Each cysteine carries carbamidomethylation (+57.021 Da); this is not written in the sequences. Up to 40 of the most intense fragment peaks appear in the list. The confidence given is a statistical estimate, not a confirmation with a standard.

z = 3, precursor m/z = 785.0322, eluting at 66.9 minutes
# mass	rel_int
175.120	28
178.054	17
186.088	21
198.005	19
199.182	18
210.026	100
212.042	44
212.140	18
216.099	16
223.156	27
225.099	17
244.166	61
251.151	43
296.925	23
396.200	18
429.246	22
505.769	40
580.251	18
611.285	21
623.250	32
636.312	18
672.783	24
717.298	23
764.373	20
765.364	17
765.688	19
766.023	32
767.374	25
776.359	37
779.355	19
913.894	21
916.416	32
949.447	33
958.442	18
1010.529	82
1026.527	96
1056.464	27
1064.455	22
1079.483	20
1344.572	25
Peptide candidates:
- HLEQQQGQLEVPEQQVGQPK, carrying an iron(III) ion in place of three protons (+52.911 Da) at an undetermined site | 40%
Neutral mass: 2352.075 Da
Explained peaks: a2 = 223.156, y2 = 244.166, b2 = 251.151, y4 = 429.246, y9(2+) = 505.769, b5 = 636.312, b6 = 764.373, prec-17(3+) = 779.355, b8 = 949.447, y9 = 1010.529

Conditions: Sample origin: Homo sapiens. Sample details: material: reconstructed human epidermis. Digestion enzyme: trypsin. The spectra were recorded on Q Exactive HF.